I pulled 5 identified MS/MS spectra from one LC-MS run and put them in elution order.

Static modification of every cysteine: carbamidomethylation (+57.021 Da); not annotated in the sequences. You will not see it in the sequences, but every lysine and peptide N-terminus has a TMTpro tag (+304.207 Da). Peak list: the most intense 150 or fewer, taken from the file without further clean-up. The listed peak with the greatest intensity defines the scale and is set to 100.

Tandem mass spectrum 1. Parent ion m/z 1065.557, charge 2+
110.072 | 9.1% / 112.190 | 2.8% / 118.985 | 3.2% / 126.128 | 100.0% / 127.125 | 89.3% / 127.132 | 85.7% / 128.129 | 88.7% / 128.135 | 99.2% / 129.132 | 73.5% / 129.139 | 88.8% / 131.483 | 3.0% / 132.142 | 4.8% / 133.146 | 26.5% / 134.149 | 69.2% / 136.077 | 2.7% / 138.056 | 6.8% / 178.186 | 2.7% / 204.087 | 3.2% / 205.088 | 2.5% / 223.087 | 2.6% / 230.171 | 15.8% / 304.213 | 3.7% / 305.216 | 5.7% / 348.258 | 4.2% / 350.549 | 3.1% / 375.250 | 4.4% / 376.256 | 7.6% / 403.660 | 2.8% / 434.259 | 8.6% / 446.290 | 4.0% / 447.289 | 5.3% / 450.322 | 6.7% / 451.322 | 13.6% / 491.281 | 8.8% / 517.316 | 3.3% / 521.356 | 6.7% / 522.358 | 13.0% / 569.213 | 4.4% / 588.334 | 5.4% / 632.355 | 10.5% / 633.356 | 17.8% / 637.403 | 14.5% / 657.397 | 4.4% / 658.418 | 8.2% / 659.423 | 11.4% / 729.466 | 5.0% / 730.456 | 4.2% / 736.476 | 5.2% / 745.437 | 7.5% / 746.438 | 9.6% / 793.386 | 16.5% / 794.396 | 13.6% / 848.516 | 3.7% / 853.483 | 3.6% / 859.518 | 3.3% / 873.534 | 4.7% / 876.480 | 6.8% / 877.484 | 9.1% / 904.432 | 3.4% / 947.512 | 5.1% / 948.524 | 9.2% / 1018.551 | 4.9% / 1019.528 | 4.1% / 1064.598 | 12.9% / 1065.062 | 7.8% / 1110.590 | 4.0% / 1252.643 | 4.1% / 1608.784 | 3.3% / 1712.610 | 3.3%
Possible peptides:
1. AAADLMAYCEAHAK (prob. 0.99)
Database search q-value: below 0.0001 | Source protein: Guanine nucleotide-binding protein G(I)/G(S)/G(O) subunit gamma-2 (Gng2, P63213) | Protein's organism: Mus musculus | Residues the ladder does not order: A3-D4, C9-E10
What each peak is: Imm-H (110.07) | tag reporter (126.13) | tag reporter (127.13) | tag reporter (127.13) | tag reporter (128.13) | tag reporter (128.14) | tag reporter (129.13) | tag reporter (129.14) | tag reporter (132.14) | tag reporter (133.15) | tag reporter (134.15) | Imm-Y (136.08) | intact tag (305.22) | a1+ (348.26) | b1+ (376.26) | b2+ (447.29) | y1+ (451.32) | y2+ (522.36) | b4+ (633.36) | y3+ (659.42) | y4+ (730.46) | b5+ (746.44) | b6+ (877.48) | b7+ (948.52) | y6+ (1019.53)

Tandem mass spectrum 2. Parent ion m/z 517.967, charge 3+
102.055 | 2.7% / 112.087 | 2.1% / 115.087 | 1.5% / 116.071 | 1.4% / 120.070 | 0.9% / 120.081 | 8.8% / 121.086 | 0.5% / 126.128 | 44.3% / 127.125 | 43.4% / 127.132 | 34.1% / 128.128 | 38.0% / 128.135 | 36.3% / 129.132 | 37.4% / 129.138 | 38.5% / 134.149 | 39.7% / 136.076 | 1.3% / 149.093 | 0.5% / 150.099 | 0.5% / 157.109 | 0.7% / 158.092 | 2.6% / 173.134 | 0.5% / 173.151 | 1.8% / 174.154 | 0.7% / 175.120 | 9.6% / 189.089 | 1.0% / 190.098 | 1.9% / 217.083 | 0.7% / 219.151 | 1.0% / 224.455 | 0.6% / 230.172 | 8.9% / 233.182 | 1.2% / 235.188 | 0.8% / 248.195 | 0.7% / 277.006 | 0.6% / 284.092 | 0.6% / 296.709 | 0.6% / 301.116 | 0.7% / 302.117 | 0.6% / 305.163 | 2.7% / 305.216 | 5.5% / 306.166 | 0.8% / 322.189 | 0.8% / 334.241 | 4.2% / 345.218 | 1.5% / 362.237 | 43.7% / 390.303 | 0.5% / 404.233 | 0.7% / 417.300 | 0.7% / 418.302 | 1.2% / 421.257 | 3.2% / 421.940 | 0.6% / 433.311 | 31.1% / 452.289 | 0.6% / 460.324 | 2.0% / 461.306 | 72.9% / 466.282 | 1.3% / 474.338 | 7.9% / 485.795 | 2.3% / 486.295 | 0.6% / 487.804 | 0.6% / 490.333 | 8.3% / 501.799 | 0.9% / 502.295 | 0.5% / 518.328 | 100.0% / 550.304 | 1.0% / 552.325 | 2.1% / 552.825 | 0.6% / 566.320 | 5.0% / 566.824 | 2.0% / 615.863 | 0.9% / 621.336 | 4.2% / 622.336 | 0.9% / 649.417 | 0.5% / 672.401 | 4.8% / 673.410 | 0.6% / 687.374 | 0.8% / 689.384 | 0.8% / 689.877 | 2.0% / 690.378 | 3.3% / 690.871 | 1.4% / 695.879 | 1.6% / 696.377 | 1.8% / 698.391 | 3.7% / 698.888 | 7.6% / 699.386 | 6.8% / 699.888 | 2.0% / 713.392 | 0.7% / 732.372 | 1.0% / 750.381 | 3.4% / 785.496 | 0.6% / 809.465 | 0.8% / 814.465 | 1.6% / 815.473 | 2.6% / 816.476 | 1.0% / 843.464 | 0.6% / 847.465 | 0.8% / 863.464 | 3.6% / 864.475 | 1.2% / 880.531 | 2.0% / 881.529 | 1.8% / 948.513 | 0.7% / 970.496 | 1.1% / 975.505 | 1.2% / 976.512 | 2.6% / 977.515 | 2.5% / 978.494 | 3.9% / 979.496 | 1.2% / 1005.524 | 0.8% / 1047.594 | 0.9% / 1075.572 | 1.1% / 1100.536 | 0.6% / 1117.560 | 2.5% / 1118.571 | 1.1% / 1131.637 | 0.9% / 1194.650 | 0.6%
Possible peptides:
1. IRDLEAEVFR (prob. 0.99)
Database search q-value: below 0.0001 | Source protein: Neurabin-1 (Ppp1r9a, H3BJD6) | Protein's organism: Mus musculus | Residues the ladder does not order: none
What each peak is: Imm-E (102.06) | Imm-R-NH3 (112.09) | Imm-F (120.08) | Imm-F iso1 (121.09) | tag reporter (126.13) | tag reporter (127.13) | tag reporter (127.13) | tag reporter (128.13) | tag reporter (128.14) | tag reporter (129.13) | tag reporter (129.14) | tag reporter (134.15) | y1-H2O+ (157.11) | y1-NH3+ (158.09) | y1+ (175.12) | y2-NH3+ (305.16) | intact tag (305.22) | y2-NH3+ iso1 (306.17) | y2+ (322.19) | b3++ (345.22) | a1+ (390.30) | y3-NH3+ (404.23) | b1+ (418.30) | y3+ (421.26) | b5++ (466.28) | b6++ (501.80) | y4+ (550.30) | b7++ (566.32) | b7++ iso1 (566.82) | b8++ (615.86) | y5+ (621.34) | y5+ iso1 (622.34) | b3-NH3+ (672.40) | b3-NH3+ iso1 (673.41) | b9++ (689.38) | y6-H2O+ (732.37) | y6+ (750.38) | y7+ (863.46) | y7+ iso1 (864.48) | y8+ (978.49) | y8+ iso1 (979.50) | y9-NH3+ (1117.56) | y9-NH3+ iso1 (1118.57) | b7+ (1131.64)

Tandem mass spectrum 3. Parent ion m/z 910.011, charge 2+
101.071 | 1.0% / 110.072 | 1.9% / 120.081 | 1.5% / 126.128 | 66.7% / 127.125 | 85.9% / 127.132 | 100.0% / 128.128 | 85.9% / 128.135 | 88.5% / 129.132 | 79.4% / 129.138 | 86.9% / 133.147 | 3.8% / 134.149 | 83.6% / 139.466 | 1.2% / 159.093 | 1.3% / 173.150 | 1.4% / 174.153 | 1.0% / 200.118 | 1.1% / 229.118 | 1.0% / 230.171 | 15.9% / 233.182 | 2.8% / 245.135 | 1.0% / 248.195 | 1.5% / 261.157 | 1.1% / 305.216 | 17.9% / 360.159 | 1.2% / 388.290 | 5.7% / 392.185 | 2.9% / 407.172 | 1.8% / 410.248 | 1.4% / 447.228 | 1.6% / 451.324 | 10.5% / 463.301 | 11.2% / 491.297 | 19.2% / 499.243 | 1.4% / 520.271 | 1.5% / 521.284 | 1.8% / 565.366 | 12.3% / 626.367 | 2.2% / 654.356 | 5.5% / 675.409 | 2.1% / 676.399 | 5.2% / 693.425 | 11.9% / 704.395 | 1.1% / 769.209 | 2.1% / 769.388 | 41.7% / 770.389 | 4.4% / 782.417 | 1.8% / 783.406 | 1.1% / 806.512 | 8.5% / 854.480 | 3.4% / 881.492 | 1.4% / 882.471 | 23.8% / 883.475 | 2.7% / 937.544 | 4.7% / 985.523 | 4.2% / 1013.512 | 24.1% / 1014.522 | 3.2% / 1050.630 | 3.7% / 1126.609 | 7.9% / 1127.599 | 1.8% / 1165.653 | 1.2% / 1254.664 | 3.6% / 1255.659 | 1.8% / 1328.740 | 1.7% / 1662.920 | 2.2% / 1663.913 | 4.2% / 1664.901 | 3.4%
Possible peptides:
1. WYDLMIQNK (prob. 0.99)
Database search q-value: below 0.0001 | Source protein: Succinate-semialdehyde dehydrogenase, mitochondrial (Aldh5a1, Q8BWF0) | Protein's organism: Mus musculus | Residues the ladder does not order: none
What each peak is: Imm-Q (101.07) | tag reporter (126.13) | tag reporter (127.13) | tag reporter (127.13) | tag reporter (128.13) | tag reporter (128.14) | tag reporter (129.13) | tag reporter (129.14) | tag reporter (133.15) | tag reporter (134.15) | Imm-W (159.09) | int DL (229.12) | int LM (245.14) | intact tag (305.22) | int DLM (360.16) | int YDL (392.19) | y1+ (451.32) | a1+ (463.30) | b1+ (491.30) | y2+ (565.37) | a2+ (626.37) | b2+ (654.36) | y3-NH3+ (676.40) | y3+ (693.43) | b3+ (769.39) | b3+ iso1 (770.39) | y4+ (806.51) | a4+ (854.48) | b4+ (882.47) | b4+ iso1 (883.48) | y5+ (937.54) | a5+ (985.52) | b5+ (1013.51) | b5+ iso1 (1014.52) | y6+ (1050.63) | b6+ (1126.61) | y7+ (1165.65) | b7+ (1254.66) | b7+ iso1 (1255.66) | y8+ (1328.74)

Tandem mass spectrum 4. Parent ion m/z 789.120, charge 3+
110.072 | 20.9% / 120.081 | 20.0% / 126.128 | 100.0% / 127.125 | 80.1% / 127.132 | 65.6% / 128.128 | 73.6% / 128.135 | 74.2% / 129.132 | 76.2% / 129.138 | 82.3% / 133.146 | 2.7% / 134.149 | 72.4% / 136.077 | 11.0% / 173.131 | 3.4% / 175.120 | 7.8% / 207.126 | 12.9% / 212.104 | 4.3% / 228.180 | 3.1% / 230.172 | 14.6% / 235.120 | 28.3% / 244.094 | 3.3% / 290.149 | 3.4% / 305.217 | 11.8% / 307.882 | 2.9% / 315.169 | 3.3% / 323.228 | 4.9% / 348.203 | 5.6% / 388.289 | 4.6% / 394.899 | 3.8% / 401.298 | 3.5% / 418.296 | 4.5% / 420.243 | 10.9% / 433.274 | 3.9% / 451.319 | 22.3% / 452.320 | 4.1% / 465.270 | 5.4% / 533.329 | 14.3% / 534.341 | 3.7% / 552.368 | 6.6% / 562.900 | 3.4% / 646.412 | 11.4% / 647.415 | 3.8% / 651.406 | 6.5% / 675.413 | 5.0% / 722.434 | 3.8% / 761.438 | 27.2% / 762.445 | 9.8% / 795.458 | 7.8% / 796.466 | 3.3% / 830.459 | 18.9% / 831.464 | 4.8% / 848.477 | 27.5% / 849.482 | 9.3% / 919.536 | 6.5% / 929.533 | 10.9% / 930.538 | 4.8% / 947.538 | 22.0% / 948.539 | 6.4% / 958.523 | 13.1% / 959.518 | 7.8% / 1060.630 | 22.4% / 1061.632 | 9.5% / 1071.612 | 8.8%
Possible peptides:
1. DLLDSVLPHLYNETK (prob. 0.99)
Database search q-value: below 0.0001 | Source protein: Cullin-associated NEDD8-dissociated protein 1 (Cand1, Q6ZQ38) | Protein's organism: Mus musculus | Residues the ladder does not order: P8-H9, N12-E13
What each peak is: Imm-H (110.07) | tag reporter (126.13) | tag reporter (127.13) | tag reporter (127.13) | tag reporter (128.13) | tag reporter (128.14) | tag reporter (129.13) | tag reporter (129.14) | tag reporter (133.15) | tag reporter (134.15) | Imm-Y (136.08) | int PH-CO (207.13) | int PH (235.12) | int NE (244.09) | intact tag (305.22) | int LPH (348.20) | b1+ (420.24) | y1+ (451.32) | y1+ iso1 (452.32) | b2+ (533.33) | y2+ (552.37) | b3+ (646.41) | b3+ iso1 (647.42) | b4+ (761.44) | b4+ iso1 (762.45) | y4+ (795.46) | y4+ iso1 (796.47) | b5-H2O+ (830.46) | b5-H2O+ iso1 (831.46) | b5+ (848.48) | b5+ iso1 (849.48) | b6-H2O+ (929.53) | b6-H2O+ iso1 (930.54) | b6+ (947.54) | b6+ iso1 (948.54) | y5+ (958.52) | y5+ iso1 (959.52) | b7+ (1060.63) | b7+ iso1 (1061.63) | y6+ (1071.61)

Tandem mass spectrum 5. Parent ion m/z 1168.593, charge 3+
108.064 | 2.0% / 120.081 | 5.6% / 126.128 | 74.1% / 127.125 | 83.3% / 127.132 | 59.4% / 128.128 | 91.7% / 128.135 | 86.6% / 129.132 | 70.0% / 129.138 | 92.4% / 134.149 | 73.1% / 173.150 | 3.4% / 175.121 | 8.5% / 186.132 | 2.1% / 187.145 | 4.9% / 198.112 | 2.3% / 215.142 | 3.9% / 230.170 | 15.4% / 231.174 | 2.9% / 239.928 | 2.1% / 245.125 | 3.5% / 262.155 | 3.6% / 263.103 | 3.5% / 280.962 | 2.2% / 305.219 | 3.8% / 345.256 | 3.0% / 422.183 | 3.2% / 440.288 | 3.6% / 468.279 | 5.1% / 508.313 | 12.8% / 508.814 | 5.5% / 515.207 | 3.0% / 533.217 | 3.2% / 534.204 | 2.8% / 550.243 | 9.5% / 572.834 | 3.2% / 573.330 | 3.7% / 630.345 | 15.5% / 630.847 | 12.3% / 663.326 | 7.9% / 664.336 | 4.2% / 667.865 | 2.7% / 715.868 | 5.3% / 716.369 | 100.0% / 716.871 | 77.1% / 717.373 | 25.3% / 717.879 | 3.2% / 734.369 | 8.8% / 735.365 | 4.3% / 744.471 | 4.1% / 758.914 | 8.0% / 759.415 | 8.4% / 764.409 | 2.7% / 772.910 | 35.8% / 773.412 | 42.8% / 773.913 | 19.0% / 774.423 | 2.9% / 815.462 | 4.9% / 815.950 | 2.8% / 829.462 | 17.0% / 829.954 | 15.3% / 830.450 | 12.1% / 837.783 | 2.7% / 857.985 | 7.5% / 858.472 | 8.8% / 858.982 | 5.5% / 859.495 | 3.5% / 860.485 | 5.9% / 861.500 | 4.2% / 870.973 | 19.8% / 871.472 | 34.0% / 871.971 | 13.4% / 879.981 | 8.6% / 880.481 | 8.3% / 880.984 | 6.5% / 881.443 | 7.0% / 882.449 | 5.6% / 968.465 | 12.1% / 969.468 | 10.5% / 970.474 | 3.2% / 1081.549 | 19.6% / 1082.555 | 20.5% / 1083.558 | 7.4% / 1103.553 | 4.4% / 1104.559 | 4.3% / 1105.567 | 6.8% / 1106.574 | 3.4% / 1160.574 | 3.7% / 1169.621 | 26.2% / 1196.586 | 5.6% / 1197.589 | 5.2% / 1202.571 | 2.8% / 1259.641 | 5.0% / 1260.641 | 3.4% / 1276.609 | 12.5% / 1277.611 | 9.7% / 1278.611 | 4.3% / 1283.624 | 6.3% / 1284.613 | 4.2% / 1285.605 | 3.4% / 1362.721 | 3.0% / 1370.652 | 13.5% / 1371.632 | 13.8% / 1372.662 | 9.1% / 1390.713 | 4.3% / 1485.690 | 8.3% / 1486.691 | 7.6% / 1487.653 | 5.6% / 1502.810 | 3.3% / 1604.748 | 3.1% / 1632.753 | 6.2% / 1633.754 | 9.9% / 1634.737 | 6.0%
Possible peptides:
1. YKDEDGDLITIFDSSDLSFAIQCSR (prob. 0.99)
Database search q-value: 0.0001 | Source protein: TFG protein (Tfg, Q9Z1A1) | Protein's organism: Mus musculus | Residues the ladder does not order: K2-D3, G6-D7
What each peak is: Imm-F (120.08) | tag reporter (126.13) | tag reporter (127.13) | tag reporter (127.13) | tag reporter (128.13) | tag reporter (128.14) | tag reporter (129.13) | tag reporter (129.14) | tag reporter (134.15) | y1+ (175.12) | int IT-CO (187.15) | int IT (215.14) | y2-NH3+ (245.13) | y2+ (262.16) | int FD (263.10) | intact tag (305.22) | y3+ (422.18) | a1+ (440.29) | b1+ (468.28) | b3++ (508.31) | b3++ iso1 (508.81) | y4-NH3+ (533.22) | y4+ (550.24) | b4++ (572.83) | b5++ (630.35) | b5++ iso1 (630.85) | y5+ (663.33) | b7++ (716.37) | b7++ iso1 (716.87) | b7++ iso2 (717.37) | b7++ iso3 (717.88) | y6+ (734.37) | b8-NH3++ (764.41) | b8++ (772.91) | b8++ iso1 (773.41) | b8++ iso2 (773.91) | b9++ (829.46) | b10-H2O++ (870.97) | b10-NH3++ (871.47) | b10-NH3++ iso1 (871.97) | b10++ (879.98) | b10++ iso1 (880.48) | b10++ iso2 (880.98) | y7+ (881.44) | y7+ iso1 (882.45) | y8+ (968.47) | y8+ iso1 (969.47) | y8+ iso2 (970.47) | y9+ (1081.55) | y9+ iso1 (1082.56) | y9+ iso2 (1083.56) | y10+ (1196.59) | y10+ iso1 (1197.59) | b17-H2O++ (1259.64) | y11+ (1283.62) | y12+ (1370.65) | y13+ (1485.69) | y13+ iso1 (1486.69) | y14+ (1632.75) | y14+ iso1 (1633.75)

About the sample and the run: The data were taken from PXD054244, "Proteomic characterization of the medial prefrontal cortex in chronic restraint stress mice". The biological source of the sample is Mus musculus. Sample details: material: medial prefrontal cortex. Protease: trypsin. Instrument | Orbitrap Fusion Lumos.